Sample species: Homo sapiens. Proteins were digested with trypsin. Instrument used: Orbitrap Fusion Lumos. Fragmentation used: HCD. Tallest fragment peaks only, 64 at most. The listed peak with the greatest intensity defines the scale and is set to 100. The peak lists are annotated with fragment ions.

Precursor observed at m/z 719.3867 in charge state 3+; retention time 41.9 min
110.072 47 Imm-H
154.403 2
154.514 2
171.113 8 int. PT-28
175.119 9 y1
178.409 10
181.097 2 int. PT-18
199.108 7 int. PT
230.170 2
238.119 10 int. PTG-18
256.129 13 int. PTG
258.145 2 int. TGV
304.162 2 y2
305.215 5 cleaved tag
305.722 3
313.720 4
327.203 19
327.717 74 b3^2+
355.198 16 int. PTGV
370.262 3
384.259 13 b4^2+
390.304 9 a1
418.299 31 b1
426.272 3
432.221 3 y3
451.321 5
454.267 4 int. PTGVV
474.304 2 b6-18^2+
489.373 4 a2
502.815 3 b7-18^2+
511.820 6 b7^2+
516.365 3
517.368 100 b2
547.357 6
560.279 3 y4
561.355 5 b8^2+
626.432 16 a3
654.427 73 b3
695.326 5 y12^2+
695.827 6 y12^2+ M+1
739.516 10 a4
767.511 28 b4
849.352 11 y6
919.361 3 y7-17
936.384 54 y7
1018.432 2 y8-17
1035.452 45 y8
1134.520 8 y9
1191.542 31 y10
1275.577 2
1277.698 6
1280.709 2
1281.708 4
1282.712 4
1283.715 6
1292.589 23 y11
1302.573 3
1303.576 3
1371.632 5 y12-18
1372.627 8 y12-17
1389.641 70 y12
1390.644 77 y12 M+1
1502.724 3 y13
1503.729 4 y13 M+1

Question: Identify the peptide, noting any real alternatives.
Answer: [TMTpro]-IVHLPTGVVSEC[Carbamidomethyl]QQER
Estimated confidence: 99%

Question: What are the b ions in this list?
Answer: b1, b2, b3, b4, b7 and b8.

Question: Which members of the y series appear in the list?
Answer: y1, y2, y3, y4, y6, y7, y8, y9, y10, y11, y12 and y13.

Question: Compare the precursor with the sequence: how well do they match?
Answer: Calc. m/z 719.3866, error +0.1 ppm.

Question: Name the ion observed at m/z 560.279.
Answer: The ion observed at m/z 560.279 is y4. It represents the last 4 residues (QQER), charge 1+.